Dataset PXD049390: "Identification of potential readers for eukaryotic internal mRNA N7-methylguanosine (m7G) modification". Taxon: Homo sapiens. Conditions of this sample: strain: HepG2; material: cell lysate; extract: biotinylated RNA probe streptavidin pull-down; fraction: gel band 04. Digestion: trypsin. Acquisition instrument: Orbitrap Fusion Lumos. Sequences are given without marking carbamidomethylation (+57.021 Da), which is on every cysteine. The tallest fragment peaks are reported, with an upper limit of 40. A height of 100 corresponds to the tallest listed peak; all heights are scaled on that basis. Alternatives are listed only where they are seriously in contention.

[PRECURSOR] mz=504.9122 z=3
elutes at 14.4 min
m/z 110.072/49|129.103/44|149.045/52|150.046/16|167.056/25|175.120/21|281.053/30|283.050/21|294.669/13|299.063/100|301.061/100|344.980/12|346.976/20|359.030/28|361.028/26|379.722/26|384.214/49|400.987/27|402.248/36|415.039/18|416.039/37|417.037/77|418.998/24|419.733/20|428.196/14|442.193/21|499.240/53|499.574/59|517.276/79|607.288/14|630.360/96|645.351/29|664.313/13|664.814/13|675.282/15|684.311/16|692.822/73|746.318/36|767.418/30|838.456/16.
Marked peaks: 110.072 is H immonium, 175.120 is y1+, 384.214 is y6++, 402.248 is y3+, 419.733 is y7++, 442.193 is b8++, 499.240 is p-NH3+++, 499.574 is p-NH3+++ isotope, 517.276 is y4+, 607.288 is y10++, 630.360 is y5+, 664.313 is y11++, 664.814 is y11++ isotope, 675.282 is b6+, 684.311 is y12-NH3++, 692.822 is y12++, 746.318 is b7+, 767.418 is y6+, 838.456 is y7+
Proposed peptide: KGNMDEAHIDQVR
Match confidence: 0.99
Modified residues: none; Chemical formula: C61H101N21O22S; Mass error: -0.2 ppm; Share of listed intensity explained: 49%; Cleavages seen: 9 of 12; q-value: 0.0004; Protein: Lysine-rich nucleolar protein 1 (KNOP1, Q1ED39); Taxon: Homo sapiens; Observed mass: 1511.715 Da